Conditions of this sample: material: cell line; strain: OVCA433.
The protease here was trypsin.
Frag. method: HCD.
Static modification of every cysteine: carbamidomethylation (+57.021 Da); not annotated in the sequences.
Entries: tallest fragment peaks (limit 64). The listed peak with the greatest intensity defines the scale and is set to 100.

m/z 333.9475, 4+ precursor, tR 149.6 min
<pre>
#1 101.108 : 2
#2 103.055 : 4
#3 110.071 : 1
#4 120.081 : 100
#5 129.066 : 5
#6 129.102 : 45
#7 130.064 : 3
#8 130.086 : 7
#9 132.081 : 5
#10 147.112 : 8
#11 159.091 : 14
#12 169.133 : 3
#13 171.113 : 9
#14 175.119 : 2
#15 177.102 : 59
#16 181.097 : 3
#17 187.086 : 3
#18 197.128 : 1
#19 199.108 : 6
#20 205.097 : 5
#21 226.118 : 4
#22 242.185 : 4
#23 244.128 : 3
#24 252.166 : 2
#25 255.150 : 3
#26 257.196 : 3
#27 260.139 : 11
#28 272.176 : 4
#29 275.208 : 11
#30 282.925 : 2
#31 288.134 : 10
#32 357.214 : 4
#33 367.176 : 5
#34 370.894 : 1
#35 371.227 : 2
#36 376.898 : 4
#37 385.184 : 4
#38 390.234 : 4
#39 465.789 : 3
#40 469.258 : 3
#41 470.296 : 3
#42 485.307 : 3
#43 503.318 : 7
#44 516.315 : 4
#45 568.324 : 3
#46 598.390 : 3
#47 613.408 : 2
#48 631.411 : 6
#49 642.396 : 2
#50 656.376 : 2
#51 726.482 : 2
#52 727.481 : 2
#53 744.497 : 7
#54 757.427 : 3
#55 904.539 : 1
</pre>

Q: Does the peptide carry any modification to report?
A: No, none.

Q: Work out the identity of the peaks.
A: 147.11 y1 +K, 275.21 y2 +K, 390.23 y3 +D, 503.32 y4 +L, 252.17 y4(2+), 631.41 y5 +K, 744.50 y6 +L, 465.79 y7(2+) +W, 516.32 y8(2+) +T, 376.90 y9(3+) +P, 282.93 y9(4+), 205.10 b2 +GF, 129.10 y1-H2O, 130.09 y1-NH3, 257.20 y2-H2O, 485.31 y4-H2O, 613.41 y5-H2O, 726.48 y6-H2O, 187.09 b2-H2O, 385.18 b4-H2O, 177.10 a2, 171.11 PT-CO internal, 181.10 PT-H2O internal, 199.11 PT internal, 242.19 LK internal, 244.13 DK internal, 260.14 TW-CO internal, 288.13 TW internal, 357.21 KLD internal, 470.30 LKLD internal, 101.11 imm(K), 120.08 imm(F), 159.09 imm(W)

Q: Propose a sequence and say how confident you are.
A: GFPTWLKLDKK
Match probability: 99%